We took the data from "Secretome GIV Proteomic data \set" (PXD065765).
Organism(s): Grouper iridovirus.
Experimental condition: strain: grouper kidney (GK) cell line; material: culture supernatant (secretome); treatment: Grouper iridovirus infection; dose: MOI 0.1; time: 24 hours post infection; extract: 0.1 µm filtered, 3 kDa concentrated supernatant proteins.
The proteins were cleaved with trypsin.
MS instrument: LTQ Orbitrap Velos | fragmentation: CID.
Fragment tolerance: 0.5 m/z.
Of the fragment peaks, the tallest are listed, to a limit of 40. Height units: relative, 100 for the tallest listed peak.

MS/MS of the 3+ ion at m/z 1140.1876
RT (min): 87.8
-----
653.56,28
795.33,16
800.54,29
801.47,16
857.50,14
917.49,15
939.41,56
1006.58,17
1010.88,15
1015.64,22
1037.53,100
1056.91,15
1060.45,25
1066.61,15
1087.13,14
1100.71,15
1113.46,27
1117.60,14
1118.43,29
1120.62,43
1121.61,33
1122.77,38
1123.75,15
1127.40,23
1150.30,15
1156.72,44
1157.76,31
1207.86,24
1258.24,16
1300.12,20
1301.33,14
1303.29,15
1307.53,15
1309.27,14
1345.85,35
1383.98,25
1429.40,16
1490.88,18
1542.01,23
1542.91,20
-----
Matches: no reliable match
Neutral mass: 3417.541 Da